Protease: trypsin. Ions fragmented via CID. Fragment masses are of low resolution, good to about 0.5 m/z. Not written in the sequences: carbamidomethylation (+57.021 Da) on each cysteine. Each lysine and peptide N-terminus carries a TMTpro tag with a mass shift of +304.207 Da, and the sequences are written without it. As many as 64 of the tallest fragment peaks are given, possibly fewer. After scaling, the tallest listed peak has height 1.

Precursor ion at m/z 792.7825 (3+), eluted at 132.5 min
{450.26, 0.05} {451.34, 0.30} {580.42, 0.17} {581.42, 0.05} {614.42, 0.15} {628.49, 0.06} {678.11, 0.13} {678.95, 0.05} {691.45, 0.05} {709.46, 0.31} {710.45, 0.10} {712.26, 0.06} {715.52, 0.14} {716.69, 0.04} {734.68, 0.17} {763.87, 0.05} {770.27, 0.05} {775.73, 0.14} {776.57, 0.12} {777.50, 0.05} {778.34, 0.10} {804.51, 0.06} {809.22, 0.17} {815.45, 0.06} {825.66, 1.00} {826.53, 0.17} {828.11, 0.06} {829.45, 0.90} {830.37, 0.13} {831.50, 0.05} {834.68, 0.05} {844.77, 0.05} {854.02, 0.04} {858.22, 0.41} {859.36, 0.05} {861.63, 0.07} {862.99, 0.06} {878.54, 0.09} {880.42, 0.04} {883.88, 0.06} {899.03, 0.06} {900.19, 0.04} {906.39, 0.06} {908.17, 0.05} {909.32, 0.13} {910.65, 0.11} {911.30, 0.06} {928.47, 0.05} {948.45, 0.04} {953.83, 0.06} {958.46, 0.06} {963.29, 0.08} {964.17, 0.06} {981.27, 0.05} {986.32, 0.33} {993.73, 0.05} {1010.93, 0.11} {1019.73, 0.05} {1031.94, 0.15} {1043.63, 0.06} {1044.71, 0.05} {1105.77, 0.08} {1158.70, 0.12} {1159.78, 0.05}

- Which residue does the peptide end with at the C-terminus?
  Lysine [K].

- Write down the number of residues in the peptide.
  The peptide is 15 residues long.

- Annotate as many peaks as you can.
  451.34: y1 +K | 580.42: y2 +E | 709.46: y3 +E | 815.45: b4 | 1043.63: b6 +EV | 1158.70: b7 +D | 628.49: b8 2+ +P | 678.11: b9 2+ +V | 734.68: b10 2+ +L | 899.03: b13 2+ +TVE | 691.45: y3-H2O | 825.66: b12-H2O 2+ | 581.42: y2 13C | 710.45: y3 13C | 1044.71: b6 13C | 1159.78: b7 13C

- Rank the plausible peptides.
  YYAIEVDPVLTVEEK (confidence 99%)

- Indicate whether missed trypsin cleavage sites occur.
  There are none.

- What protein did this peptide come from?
  Cytosolic 5'-nucleotidase 3A (NT5C3A, Q9H0P0), residues 131 to 145.

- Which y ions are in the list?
  y1, y2 and y3.

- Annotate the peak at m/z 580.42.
  You are looking at y2 at m/z 580.42, which corresponds to the last 2 residues (EK), charge 1+.